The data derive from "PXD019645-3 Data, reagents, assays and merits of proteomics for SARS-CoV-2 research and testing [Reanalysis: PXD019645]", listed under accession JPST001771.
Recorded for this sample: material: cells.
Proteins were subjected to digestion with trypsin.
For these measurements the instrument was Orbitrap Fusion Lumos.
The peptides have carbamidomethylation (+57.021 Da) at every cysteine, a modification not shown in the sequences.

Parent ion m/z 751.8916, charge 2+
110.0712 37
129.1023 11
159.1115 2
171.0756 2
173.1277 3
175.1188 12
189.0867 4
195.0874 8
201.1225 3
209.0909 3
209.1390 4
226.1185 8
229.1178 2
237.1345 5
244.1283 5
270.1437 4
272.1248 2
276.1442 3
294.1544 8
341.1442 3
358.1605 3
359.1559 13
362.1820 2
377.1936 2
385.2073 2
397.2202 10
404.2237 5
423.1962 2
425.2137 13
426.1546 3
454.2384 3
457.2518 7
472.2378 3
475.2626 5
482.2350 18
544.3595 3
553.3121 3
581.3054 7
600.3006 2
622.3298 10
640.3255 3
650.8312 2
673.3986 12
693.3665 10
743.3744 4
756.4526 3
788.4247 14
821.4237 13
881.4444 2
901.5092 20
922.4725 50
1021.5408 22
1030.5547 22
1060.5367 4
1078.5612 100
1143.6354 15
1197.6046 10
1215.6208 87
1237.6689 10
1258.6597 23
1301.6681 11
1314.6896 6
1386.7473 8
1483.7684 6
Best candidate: STVHGVTQAFAAASR
Confidence: 0.99
Alternatives: none in contention
Mods: none
Formula: C64H103N21O21
Monoisotopic mass: 1501.7637 Da
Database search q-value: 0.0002
Observed mass: 1501.769 Da
Fragment matches: 175.1188 y1, 404.2237 y4, 475.2626 y5, 622.3298 y6, 693.3665 y7, 821.4237 y8, 922.4725 y9, 1021.5408 y10, 1078.5612 y11, 1215.6208 y12, 1314.6896 y13, 189.0867 b2, 425.2137 b4, 482.2350 b5, 581.3054 b6, 881.4444 b9, 457.2518 y5-H2O, 1197.6046 y12-H2O, 171.0756 b2-H2O, 270.1437 b3-H2O, 397.2202 a4, 454.2384 a5, 553.3121 a6, 743.3744 parent-NH3++, 173.1277 int(TV-CO), 195.0874 int(HG), 201.1225 int(TV), 209.1390 int(VH-CO), 237.1345 int(VH), 294.1544 int(VHG), 110.0712 imm H